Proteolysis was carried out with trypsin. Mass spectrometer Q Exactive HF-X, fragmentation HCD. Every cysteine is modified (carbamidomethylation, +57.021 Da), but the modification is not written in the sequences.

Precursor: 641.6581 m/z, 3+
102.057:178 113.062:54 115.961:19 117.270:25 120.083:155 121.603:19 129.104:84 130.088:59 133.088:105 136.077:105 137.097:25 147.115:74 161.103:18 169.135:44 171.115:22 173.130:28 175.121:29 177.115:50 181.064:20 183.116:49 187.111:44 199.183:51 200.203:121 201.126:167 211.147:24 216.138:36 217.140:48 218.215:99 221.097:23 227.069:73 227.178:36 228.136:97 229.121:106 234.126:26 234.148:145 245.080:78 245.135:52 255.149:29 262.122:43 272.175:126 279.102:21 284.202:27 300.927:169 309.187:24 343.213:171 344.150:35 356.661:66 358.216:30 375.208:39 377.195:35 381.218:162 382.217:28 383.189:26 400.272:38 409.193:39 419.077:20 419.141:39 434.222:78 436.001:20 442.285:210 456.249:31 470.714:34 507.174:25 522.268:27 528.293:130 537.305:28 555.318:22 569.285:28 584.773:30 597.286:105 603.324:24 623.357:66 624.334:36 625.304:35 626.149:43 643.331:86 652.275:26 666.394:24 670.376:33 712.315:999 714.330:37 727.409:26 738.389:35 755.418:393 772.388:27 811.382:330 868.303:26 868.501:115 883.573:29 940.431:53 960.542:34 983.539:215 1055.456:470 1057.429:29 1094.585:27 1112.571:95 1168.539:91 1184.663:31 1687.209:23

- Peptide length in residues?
  Residues: 16.

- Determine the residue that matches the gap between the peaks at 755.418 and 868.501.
  It works out to 113.083, which fits leucine or isoleucine (L/I) (residue mass 113.084).

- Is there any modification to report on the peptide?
  No, none to report.

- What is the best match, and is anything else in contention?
  RGYGYDVEDLLNFFSK
Confidence: almost certain

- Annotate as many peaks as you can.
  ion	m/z
E immonium	102.057
F immonium	120.083
y1-H2O+	129.104
y1-NH3+	130.088
Y immonium	136.077
y1+	147.115
internal-LL-CO	199.183
internal-VE-CO	201.126
y2-H2O+	216.138
internal-GY	221.097
internal-ED-H2O	227.069
internal-LL	227.178
internal-LN	228.136
internal-VE	229.121
internal-NF-CO	234.126
y2+	234.148
internal-ED	245.080
internal-NF	262.122
internal-YD	279.102
internal-DVE	344.150
b6++	356.661
internal-LNF	375.208
b3+	377.195
y3+	381.218
internal-NFF	409.193
b4+	434.222
internal-DLLN	456.249
b8++	470.714
y4+	528.293
b10++	584.773
b5+	597.286
y5-NH3+	625.304
b6+	712.315
y6-NH3+	738.389
y6+	755.418
b7+	811.382
y7+	868.501
b8+	940.431
y8+	983.539
b9+	1055.456
y9+	1112.571
b10+	1168.539

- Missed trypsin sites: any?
  1, namely after R1.

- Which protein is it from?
  Redox-sensing transcriptional repressor Rex (rex, A0A2R7ZX30, Carnobacterium divergens), residues 61 to 76 (other genes whose proteins hold it: 1).